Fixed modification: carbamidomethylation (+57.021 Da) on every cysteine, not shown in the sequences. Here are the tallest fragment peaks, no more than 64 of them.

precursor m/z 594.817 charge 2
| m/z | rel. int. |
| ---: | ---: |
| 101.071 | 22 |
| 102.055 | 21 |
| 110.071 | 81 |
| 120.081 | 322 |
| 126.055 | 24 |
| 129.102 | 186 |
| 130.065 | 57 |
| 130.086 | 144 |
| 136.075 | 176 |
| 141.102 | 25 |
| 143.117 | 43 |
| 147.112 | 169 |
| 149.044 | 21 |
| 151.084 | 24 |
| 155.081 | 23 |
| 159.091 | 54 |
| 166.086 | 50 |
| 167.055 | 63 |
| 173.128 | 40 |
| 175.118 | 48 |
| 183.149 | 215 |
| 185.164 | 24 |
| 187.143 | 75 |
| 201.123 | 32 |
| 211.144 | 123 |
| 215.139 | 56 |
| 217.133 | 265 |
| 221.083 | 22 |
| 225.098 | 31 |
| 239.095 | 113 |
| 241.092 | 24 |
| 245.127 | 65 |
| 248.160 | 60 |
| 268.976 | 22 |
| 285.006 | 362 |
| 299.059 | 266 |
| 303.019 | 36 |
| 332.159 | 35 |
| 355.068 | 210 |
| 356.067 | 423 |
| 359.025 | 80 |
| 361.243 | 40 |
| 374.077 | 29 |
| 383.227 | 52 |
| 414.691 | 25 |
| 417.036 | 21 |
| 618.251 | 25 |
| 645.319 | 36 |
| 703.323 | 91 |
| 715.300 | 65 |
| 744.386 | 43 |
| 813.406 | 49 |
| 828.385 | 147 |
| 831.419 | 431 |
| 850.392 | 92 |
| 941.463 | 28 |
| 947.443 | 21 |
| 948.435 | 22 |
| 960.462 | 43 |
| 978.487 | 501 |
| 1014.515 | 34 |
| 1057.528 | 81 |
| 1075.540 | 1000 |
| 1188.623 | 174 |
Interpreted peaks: 147.112 = y1 +K, 248.160 = y2 +T, 361.243 = y3 +L, 645.319 = y5 +FD[Cation:Na], 744.386 = y6 +V, 831.419 = y7 +S, 978.487 = y8 +F, 1075.540 = y9 +P, 211.144 = b2 +LP, 828.385 = b7, 941.463 = b8 +L, 129.102 = y1-H2O, 130.086 = y1-NH3, 813.406 = y7-H2O, 1057.528 = y9-H2O, 183.149 = a2, 1188.623 = precursor, 187.143 = int. LT-CO, 215.139 = int. LT, 217.133 = int. PF-CO, 245.127 = int. PF, 332.159 = int. PFS, 715.300 = int. PFSVFD[Cation:Na], 120.081 = imm(F)
Shortlist:
- LPFSVFDLTK + a sodium ion in place of a proton (+21.982 Da) (site open): 0.90
Measured neutral mass: 1187.619 Da

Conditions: Biological source: Saccharomycopsis capsularis. Recorded for this sample: strain: CBS5638; material: cells; time: 3 days (vegetative growth); medium: YPD agar. The protease used was trypsin. Measurements were performed with Q Exactive as the instrument. Where isotope peaks gave a fragment's charge, it was converted to its singly charged m/z.